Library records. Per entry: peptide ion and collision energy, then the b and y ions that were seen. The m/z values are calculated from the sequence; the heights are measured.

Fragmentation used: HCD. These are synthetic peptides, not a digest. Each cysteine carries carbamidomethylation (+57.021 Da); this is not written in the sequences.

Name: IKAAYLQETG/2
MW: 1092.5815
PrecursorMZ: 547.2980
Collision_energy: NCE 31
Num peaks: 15
177.087 100 y2+
242.186 28 b2+
313.223 7 b3+
330.708 4 b6++
384.261 14 b4+
394.737 17 b7++
434.188 14 y4+
459.258 12 b8++
509.782 9 b9++
660.408 37 b6+
710.336 3 y6+
788.466 34 b7+
852.410 2 y8+
917.509 43 b8+
980.505 8 y9+

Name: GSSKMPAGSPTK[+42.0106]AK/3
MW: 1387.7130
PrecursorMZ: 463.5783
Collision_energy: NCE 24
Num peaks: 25
145.061 12 b2+
147.113 5 y1+
218.150 1 y2+
246.118 2 b5++
293.682 90 y5++
294.644 6 b6++
330.163 7 b7++
337.198 8 y6++
358.673 5 b8++
360.188 3 b4+
388.255 6 y3+
402.189 7 b9++
449.753 4 y9++
489.303 15 y4+
491.228 20 b5+
515.273 4 y10++
586.356 100 y5+
622.837 11 y12++
659.318 16 b7+
673.388 4 y6+
716.340 29 b8+
730.409 24 y7+
801.446 4 y8+
803.372 18 b9+
898.499 6 y9+

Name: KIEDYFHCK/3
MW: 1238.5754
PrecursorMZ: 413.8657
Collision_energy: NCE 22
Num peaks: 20
147.113 3 y1+
222.605 14 y3++
242.186 2 b2+
296.139 13 y4++
307.143 24 y2+
371.229 3 b3+
377.671 58 y5++
435.184 11 y6++
444.202 66 y3+
467.227 3 b7++
486.256 34 b4+
499.705 47 y7++
547.242 4 b8++
556.247 100 y8++
591.271 21 y4+
649.319 23 b5+
754.334 7 y5+
796.388 5 b6+
869.361 15 y6+
998.404 8 y7+

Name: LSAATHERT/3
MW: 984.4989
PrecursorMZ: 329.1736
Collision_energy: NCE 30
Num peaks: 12
120.066 7 y1+
201.123 8 b2+
271.638 90 y4++
276.167 18 y2+
322.162 61 y5++
357.680 40 y6++
393.199 38 y7++
405.209 64 y3+
436.715 27 y8++
542.268 100 y4+
643.316 85 y5+
714.353 91 y6+

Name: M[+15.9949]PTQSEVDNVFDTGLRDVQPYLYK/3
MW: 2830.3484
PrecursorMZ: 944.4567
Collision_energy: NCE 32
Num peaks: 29
147.113 44 y1+
245.095 52 b2+
310.176 100 y2+
346.143 19 b3+
423.260 33 y3+
474.202 11 b4+
586.324 4 y4+
676.372 7 y11++
683.376 78 y5+
726.896 59 y12++
784.409 15 y13++
857.944 37 y14++
907.478 19 y15++
910.503 7 y7+
961.433 7 b17++
964.499 48 y16++
1010.968 7 b18++
1022.013 74 y17++
1025.530 7 y8+
1071.547 56 y18++
1074.997 19 b19++
1136.068 44 y19++
1179.584 96 y20++
1243.614 33 y21++
1294.137 30 y22++
1342.664 7 y23++
1351.737 7 y11+
1452.785 15 y12+
1714.880 7 y14+

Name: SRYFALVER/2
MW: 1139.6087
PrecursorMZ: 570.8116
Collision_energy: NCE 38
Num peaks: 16
175.119 100 y1+
244.140 20 b2+
304.162 10 y2+
313.158 1 b5++
403.230 14 y3+
407.204 4 b3+
516.314 21 y4+
527.296 6 y8++
554.272 7 b4+
587.351 54 y5+
625.309 43 b5+
734.420 62 y6+
738.393 65 b6+
837.462 25 b7+
897.483 83 y7+
966.504 22 b8+

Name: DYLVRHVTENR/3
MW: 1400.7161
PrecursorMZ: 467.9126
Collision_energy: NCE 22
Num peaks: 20
175.119 1 y1+
279.098 15 b2+
289.162 5 y2+
309.664 3 y5++
378.193 2 y6++
392.182 5 b3+
392.709 9 b6++
418.204 3 y3+
442.243 16 b7++
456.244 13 y7++
492.767 3 b8++
505.778 45 y8++
519.252 26 y4+
557.288 3 b9++
562.320 100 y9++
618.321 6 y5+
643.852 2 y10++
647.351 3 b5+
755.379 1 y6+
784.410 11 b6+

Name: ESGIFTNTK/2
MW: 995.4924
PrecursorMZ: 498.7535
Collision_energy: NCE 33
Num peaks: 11
147.113 10 y1+
217.082 4 b2+
248.160 15 y2+
274.103 7 b3+
305.663 2 y5++
362.203 23 y3+
463.251 43 y4+
610.320 100 y5+
723.404 5 y6+
780.425 16 y7+
867.457 5 y8+

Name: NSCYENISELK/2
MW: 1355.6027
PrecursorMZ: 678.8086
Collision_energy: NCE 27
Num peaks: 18
147.113 15 y1+
202.082 29 b2+
260.197 22 y2+
362.113 30 b3+
389.239 9 y3+
476.271 48 y4+
525.176 3 b4+
578.271 33 y9++
589.356 13 y5+
621.787 10 y10++
654.219 4 b5+
703.398 35 y6+
768.262 3 b6+
832.441 62 y7+
881.346 5 b7+
995.504 100 y8+
1155.535 56 y9+
1242.567 5 y10+

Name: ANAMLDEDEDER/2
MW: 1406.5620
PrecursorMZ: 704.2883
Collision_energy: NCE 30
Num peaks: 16
175.119 10 y1+
186.087 54 b2+
257.124 71 b3+
304.162 29 y2+
388.165 7 b4+
419.188 4 y3+
501.249 3 b5+
510.709 3 y8++
548.231 13 y4+
576.230 2 y9++
663.258 16 y5+
792.301 31 y6+
907.328 97 y7+
1020.412 100 y8+
1151.452 43 y9+
1222.489 26 y10+

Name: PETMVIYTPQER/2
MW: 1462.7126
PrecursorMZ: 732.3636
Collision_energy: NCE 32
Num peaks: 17
175.119 14 y1+
227.103 53 b2+
304.162 1 y2+
328.150 60 b3+
459.191 31 b4+
529.273 29 y4+
558.259 29 b5+
630.321 28 y5+
671.343 7 b6+
793.384 80 y6+
834.407 2 b7+
906.468 100 y7+
935.454 2 b8+
1005.536 47 y8+
1136.577 23 y9+
1237.625 42 y10+
1366.667 10 y11+

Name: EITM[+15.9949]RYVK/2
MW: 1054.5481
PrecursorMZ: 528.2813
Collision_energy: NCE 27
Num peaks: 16
147.113 100 y1+
243.134 39 b2+
246.181 23 y2+
344.182 4 b3+
356.694 3 y5++
405.694 17 b6++
407.218 69 y6++
409.245 8 y3+
455.229 8 b7++
463.760 53 y7++
565.346 10 y4+
647.318 8 b5+
712.381 14 y5+
810.381 25 b6+
813.429 92 y6+
909.450 72 b7+

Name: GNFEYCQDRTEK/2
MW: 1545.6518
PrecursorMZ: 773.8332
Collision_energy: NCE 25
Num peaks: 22
147.113 27 y1+
172.072 25 b2+
276.155 7 y2+
319.140 24 b3+
377.203 5 y3+
448.183 31 b4+
533.304 70 y4+
550.245 25 y8++
611.246 8 b5+
614.767 24 y9++
648.331 18 y5+
688.301 100 y10++
700.780 6 b11++
745.322 8 y11++
771.277 6 b6+
776.390 16 y6+
899.335 5 b7+
936.420 49 y7+
1014.362 28 b8+
1099.484 60 y8+
1228.526 25 y9+
1400.554 30 b11+

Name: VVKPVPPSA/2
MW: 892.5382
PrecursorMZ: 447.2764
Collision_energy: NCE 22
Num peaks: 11
199.144 37 b2+
274.140 28 y3+
310.710 37 b6++
327.239 14 b3+
359.237 35 b7++
371.193 100 y4+
402.753 30 b8++
523.360 47 b5+
567.314 37 y6+
620.413 23 b6+
695.409 63 y7+